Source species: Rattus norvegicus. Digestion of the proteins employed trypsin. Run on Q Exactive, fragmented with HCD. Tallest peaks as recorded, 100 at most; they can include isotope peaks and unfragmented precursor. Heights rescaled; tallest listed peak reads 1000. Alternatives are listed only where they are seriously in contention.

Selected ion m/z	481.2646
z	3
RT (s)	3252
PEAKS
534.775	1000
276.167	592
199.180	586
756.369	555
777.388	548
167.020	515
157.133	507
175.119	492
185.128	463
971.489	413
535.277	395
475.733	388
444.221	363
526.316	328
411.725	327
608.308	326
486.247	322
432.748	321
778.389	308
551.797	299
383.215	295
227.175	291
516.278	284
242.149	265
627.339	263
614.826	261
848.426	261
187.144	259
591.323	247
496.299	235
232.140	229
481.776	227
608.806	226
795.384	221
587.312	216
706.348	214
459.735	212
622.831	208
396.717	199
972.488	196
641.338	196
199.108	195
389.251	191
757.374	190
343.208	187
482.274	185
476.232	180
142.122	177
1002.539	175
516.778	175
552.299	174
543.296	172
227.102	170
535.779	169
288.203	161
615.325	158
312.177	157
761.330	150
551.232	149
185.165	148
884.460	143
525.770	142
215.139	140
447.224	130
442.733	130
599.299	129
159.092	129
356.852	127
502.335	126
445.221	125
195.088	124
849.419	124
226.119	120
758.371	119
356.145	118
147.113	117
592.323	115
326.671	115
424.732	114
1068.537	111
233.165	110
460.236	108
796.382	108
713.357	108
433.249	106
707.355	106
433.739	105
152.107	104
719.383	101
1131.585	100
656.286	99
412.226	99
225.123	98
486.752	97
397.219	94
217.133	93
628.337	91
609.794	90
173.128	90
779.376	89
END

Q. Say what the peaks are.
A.
175.119  y_1
199.180  a_2
227.175  b_2
288.203  y_2
356.852  y_9+++
389.251  y_3
442.733  y_7++
486.247  y_8++
486.752  y_8++ iso1
525.770  y_9-H2O++
526.316  y_4
534.775  y_9++
535.277  y_9++ iso1
535.779  y_9++ iso2
599.299  y_10-H2O++
608.308  y_10++
608.806  y_10++ iso1
641.338  y_5
756.369  y_6
757.374  y_6 iso1
758.371  y_6 iso2
884.460  y_7
971.489  y_8
972.488  y_8 iso1
1068.537  y_9

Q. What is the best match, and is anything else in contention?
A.
1. LLFPSKDDHTLR (0.99)